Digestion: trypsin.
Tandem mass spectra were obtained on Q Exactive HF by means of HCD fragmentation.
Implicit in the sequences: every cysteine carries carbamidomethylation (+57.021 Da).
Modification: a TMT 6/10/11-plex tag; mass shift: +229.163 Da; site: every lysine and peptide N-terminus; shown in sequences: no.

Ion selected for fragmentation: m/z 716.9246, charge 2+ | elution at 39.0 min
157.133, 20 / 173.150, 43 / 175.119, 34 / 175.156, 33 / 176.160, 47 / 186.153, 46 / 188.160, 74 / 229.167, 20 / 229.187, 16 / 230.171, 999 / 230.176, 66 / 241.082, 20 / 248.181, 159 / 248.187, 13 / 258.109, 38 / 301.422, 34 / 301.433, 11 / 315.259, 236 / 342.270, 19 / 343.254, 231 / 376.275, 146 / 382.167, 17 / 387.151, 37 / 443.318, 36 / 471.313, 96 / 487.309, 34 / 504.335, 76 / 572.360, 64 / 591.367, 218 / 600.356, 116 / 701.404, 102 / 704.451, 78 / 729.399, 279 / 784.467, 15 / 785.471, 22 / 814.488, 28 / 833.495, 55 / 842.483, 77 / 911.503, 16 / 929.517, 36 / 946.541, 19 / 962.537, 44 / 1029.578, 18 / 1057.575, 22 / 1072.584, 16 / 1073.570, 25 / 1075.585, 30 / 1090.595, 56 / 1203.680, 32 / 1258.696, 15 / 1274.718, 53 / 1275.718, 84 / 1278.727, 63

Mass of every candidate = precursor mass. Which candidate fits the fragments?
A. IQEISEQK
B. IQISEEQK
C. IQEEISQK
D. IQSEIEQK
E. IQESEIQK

Answer: C

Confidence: 99%
Peak annotations: 230.171 is cleaved tag | 258.109 is int QE | 315.259 is a1 | 343.254 is b1 | 376.275 is y1 | 387.151 is int QEE | 443.318 is a2 | 471.313 is b2 | 487.309 is y2-NH3 | 504.335 is y2 | 572.360 is a3 | 591.367 is y3 | 600.356 is b3 | 701.404 is a4 | 704.451 is y4 | 729.399 is b4 | 814.488 is a5 | 833.495 is y5 | 842.483 is b5 | 911.503 is b6-H2O | 929.517 is b6 | 962.537 is y6 | 1029.578 is a7 | 1057.575 is b7 | 1072.584 is y7-H2O | 1073.570 is y7-NH3 | 1090.595 is y7